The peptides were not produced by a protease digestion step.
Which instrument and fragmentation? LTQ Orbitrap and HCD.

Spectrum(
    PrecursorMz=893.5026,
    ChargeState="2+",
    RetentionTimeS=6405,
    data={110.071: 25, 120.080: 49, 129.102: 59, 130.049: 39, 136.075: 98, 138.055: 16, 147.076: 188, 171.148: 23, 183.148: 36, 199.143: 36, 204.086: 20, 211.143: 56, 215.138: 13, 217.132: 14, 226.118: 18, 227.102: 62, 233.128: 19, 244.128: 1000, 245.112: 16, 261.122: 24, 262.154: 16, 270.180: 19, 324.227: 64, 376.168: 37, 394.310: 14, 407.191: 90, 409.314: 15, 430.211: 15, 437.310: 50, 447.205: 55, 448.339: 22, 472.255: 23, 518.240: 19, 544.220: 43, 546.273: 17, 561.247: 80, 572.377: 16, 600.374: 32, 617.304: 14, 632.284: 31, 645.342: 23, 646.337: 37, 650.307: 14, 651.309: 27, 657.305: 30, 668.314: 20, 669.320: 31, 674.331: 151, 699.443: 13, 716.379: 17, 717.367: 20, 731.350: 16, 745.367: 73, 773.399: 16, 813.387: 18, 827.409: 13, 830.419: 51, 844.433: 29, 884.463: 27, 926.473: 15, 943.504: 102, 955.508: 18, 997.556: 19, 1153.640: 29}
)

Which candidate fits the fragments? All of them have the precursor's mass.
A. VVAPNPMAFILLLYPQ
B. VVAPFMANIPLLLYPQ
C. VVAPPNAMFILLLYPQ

VVAPFMANIPLLLYPQ, option B. Count the b and y ions that match: 6 for A, 10 for B and 6 for C.

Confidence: firm
Matched peaks:
m/z 120.08: immonium F
m/z 130.05: y1-NH3
m/z 136.08: immonium Y
m/z 147.08: y1
m/z 171.15: a2
m/z 183.15: int. IP-CO
m/z 199.14: b2
m/z 211.14: int. IP
m/z 226.12: y2-H2O
m/z 227.10: y2-NH3
m/z 233.13: int. YP-CO
m/z 244.13: y2
m/z 261.12: int. YP
m/z 270.18: b3
m/z 324.23: int. IPL
m/z 376.17: int. PFM
m/z 407.19: y3
m/z 430.21: int. MANI
m/z 437.31: int. IPLL
m/z 447.21: int. APFM
m/z 561.25: int. PFMAN
m/z 600.37: int. PLLLY
m/z 645.34: b6
m/z 674.33: int. PFMANI
m/z 716.38: b7
m/z 813.39: b8-NH3
m/z 830.42: b8
m/z 926.47: b9-NH3
m/z 943.50: b9
m/z 1153.64: b11